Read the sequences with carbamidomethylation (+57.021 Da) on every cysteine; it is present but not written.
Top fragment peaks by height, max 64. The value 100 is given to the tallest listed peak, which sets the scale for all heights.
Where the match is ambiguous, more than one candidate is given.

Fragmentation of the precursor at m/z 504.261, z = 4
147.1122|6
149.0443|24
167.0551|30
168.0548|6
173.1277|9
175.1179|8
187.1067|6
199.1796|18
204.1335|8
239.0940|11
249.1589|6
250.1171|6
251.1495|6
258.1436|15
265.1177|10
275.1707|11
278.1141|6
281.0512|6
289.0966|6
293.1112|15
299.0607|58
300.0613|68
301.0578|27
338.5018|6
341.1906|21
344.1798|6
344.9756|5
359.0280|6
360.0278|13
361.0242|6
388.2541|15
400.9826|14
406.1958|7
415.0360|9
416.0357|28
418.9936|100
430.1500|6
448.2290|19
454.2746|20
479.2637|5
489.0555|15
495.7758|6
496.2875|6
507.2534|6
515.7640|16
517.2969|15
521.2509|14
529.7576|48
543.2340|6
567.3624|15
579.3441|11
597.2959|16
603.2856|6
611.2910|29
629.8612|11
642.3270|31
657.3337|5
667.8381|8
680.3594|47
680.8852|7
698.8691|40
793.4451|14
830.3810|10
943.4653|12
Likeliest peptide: KKNHVCQYYIYELQK
Est. probability: 99%
Modifications: only the fixed ones
Formula: C92H140N24O25S
Cleavages seen: 9 of 14
Protein: Structural maintenance of chromosomes protein 4 (SMC4, Q9NTJ3)
Position in protein: 318-332
Species: Homo sapiens
Precursor neutral mass: 2013.015 Da
Stretches of unproven order: K2-Q7
Marked peaks: 147.11 y1 | 258.14 y2-NH3 | 275.17 y2 | 388.25 y3 | 406.20 IYE internal | 448.23 b7²⁺ | 479.26 KNHV internal | 517.30 y4 | 521.25 b8-NH3²⁺ | 529.76 b8²⁺ | 603.29 YYIY internal | 611.29 b9²⁺ | 667.84 b10²⁺ | 680.36 y5 | 793.45 y6 | 943.47 y14²⁺

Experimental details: The sample was sourced from Homo sapiens. MS used: Q Exactive.